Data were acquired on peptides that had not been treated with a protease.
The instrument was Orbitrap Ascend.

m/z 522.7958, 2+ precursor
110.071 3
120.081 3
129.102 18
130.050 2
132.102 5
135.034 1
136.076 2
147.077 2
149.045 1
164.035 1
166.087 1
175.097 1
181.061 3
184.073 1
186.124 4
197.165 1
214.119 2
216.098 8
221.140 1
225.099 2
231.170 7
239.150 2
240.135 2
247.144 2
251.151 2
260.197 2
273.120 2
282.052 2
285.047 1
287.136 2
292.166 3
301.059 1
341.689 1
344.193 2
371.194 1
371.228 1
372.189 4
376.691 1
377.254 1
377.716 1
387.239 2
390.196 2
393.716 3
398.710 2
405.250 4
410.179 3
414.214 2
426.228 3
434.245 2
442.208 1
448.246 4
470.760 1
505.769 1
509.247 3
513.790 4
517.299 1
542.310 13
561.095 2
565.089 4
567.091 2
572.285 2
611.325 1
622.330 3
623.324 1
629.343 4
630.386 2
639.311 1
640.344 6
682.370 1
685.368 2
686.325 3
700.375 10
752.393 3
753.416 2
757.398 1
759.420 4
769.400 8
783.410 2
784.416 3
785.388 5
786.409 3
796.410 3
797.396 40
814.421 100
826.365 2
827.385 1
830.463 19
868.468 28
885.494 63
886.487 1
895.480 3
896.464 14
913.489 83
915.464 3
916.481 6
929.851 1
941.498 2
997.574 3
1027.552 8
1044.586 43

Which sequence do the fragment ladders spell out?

A precursor at m/z 522.7958 with charge 2+ means a neutral mass of 1043.577 Da.

y ions: C-terminus first, starting mass water plus a proton (19.018):
y1 132.102: +113.084 = L/I
y2 231.170: +99.068 = V
y? 640.344: +409.174 = residues left unassigned
y? 916.481: +276.137 = a gap, perhaps L/I + Y
From the last y ion up to MH+: 128.10 = K

From a start of one proton (1.007), the b ions read from the N-terminal end:
b2 292.166: +291.159 = a gap, perhaps K + Y
b3 405.250: +113.084 = L/I
b4 542.310: +137.060 = H
b5 629.343: +87.033 = S
b6 700.375: +71.032 = A
b7 814.421: +114.046 = N
b8 913.489: +99.068 = V
Whole peptide (MH+, less water) minus the last b ion: 113.08 = L/I

b 292.166 plus y 916.481 differs from the neutral mass plus two protons by 163.06 = Y

Peptide: KYIHSANVL | calculated mass: 1043.576 Da. These steps cannot tell L from I.

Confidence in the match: very strong
Peak annotations:
110.071,H immonium
132.102,y_1+
136.076,Y immonium
186.124,internal NV-CO
214.119,internal NV
225.099,internal HS
231.170,y_2+
251.151,internal IH
273.120,internal SAN
292.166,b_2+
341.689,b_6-H2O++
372.189,internal SANV
377.254,a_3+
387.239,b_3-H2O+
398.710,b_7-H2O++
405.250,b_3+
410.179,internal HSAN
414.214,internal YIH
448.246,b_8-H2O++
513.790,p-H2O++
542.310,b_4+
611.325,b_5-H2O+
622.330,y_6-H2O+
629.343,b_5+
640.344,y_6+
682.370,b_6-H2O+
700.375,b_6+
796.410,b_7-H2O+
797.396,b_7-NH3+
814.421,b_7+
885.494,a_8+
895.480,b_8-H2O+
896.464,b_8-NH3+
913.489,b_8+
916.481,y_8+
1044.586,p+
Probably co-isolated: SQAEIEQKI, 2+, precursor 523.28. Ions: b_2+ 216.098, y_2+ 260.197, b_3+ 287.136, y_4+ 517.299, y_5+ 630.386, y_6+ 759.420, y_7+ 830.463